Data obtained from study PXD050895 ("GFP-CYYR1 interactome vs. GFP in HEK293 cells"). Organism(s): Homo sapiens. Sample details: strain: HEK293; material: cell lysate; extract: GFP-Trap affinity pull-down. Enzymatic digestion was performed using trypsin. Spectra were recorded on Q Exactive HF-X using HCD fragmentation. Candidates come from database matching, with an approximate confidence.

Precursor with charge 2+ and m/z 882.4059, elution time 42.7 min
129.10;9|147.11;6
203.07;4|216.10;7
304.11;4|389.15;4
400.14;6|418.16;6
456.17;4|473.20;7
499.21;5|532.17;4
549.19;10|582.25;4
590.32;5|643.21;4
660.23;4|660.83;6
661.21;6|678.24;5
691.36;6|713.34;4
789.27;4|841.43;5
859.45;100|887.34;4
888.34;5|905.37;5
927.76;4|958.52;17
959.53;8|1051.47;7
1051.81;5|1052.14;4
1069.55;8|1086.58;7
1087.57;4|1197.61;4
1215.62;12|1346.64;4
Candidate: SDTNMEQVPATNDTIK
Match probability: 0.99
Mods: none | Elemental formula: C71H118N20O30S | Theoretical neutral mass: 1762.8043 Da | Precursor error: -4.0 ppm | Intensity explained: 82% | Bond coverage: 10 of 15 | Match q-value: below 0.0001 | Protein: Mitogen-activated protein kinase kinase kinase 7 (MAP3K7, O43318) | Residues: 331-346 | Species: Homo sapiens | Measured neutral mass: 1762.797 Da | Order not shown by the fragments: S1-D2, P9-A10, N12-I15
Fragment matches:
y8 859.45
y9 958.52
y11 1215.62
b5 549.19
y1-H2O 129.10
y10-NH3 1069.55
TN internal 216.10
y10 1086.58
b4 418.16
b4-H2O 400.14
b6-NH3 661.21
y6 691.36
y1 147.11
b8 905.37
b6 678.24
PATND internal 499.21
b8-NH3 888.34
y5 590.32
y8-H2O 841.43
b5-NH3 532.17
y12 1346.64
b7-NH3 789.27
b2 203.07
b3 304.11
b6-H2O 660.23
y11-H2O 1197.61
b8-H2O 887.34
MEQ internal 389.15